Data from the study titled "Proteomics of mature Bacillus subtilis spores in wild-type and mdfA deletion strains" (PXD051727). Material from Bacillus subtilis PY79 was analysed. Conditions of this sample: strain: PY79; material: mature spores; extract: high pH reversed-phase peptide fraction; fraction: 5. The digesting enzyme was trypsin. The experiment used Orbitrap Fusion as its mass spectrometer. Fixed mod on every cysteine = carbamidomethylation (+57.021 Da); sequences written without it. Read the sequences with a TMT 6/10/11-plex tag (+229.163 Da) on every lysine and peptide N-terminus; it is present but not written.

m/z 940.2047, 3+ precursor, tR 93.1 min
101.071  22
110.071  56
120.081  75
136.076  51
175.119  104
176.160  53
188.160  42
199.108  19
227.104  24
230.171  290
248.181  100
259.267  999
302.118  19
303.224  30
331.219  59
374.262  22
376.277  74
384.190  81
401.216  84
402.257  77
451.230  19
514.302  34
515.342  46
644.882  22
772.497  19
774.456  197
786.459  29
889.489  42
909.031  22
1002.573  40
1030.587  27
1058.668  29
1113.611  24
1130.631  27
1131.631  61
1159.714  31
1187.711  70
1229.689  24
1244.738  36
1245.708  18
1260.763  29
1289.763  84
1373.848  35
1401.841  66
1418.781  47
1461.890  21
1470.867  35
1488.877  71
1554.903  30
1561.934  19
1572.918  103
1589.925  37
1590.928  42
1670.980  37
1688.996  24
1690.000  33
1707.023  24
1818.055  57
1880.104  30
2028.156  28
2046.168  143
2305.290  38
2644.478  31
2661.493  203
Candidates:
1. TAIGKEETLSTVQLDFLLPER	0.99
Mods: only the fixed ones
Elemental formula: C121[13C]8H214N28[15N]2O39
Mass error: +1.0 ppm
Intensity explained: 44%
Bond coverage: 16 of 20
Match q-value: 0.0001
Protein: Threonine--tRNA ligase 1 (thrS, P18255)
Location: 480-500
Species: Bacillus subtilis
Order not shown by the fragments: G4-E6, F16-L17, P19-E20
Explained peaks:
immonium Q 101.071
immonium F 120.081
y1+ 175.119
tag ion 230.171
a1+ 303.224
b1+ 331.219
a2+ 374.262
y3-NH3+ 384.190
y3+ 401.216
b2+ 402.257
y4+ 514.302
b3+ 515.342
b8++ 644.882
y6+ 774.456
b11-H2O++ 786.459
y7+ 889.489
b13++ 909.031
y8+ 1002.573
b6+ 1058.668
y9-NH3+ 1113.611
y9+ 1130.631
a7+ 1159.714
b7+ 1187.711
y10+ 1229.689
a9+ 1373.848
b9+ 1401.841
b10-H2O+ 1470.867
b10+ 1488.877
a11+ 1561.934
b11+ 1589.925
b11+ isotope 1590.928
b12-H2O+ 1670.980
b12+ 1688.996
b12+ isotope 1690.000
b15-NH3+ 2028.156
b20+ 2644.478